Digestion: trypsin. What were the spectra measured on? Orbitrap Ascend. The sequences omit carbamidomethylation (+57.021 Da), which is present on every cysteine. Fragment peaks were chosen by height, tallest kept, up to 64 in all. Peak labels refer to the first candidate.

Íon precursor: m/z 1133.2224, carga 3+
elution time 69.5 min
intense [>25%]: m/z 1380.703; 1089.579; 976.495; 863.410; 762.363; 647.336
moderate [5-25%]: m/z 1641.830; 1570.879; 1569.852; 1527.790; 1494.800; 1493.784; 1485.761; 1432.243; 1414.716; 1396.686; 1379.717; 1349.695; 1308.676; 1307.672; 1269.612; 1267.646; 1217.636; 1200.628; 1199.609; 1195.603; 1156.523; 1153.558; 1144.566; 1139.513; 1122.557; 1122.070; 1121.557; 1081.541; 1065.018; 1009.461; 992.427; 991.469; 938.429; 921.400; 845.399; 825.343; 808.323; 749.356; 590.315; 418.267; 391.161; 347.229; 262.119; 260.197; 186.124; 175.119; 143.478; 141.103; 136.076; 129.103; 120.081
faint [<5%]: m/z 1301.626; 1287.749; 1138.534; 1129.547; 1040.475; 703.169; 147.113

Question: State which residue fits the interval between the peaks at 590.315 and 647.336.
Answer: gap=57.021; residue=glycine (G); residue mass=57.021

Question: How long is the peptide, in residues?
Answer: The peptide is 31 residues long.

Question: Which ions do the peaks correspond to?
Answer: 147.113 (y1 +K), 260.197 (y2 +L), 347.229 (y3 +S), 418.267 (y4 +A), 590.315 (y6 +GD), 647.336 (y7 +G), 762.363 (y8 +N(+0.98)), 863.410 (y9 +T), 976.495 (y10 +I), 1089.579 (y11 +L), 1217.636 (y12 +Q), 1380.703 (y13 +Y), 1493.784 (y14 +L), 1065.018 (y20^2+), 262.119 (b2 +FN), 391.161 (b3 +E), 825.343 (b7), 938.429 (b8 +L), 1009.461 (b9 +A), 1156.523 (b10 +F), 1269.612 (b11 +L), 129.103 (y1-18), 845.399 (y9-18), 921.400 (b8-17), 1139.513 (b10-17), 120.081 (immonium F), 136.076 (immonium Y), 1494.800 (y14 isotope)

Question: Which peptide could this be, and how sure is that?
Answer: FNEFSEALAFLGTTTQM(+15.99)LYQLITN(+0.98)GGDASLK
Estimated confidence: secure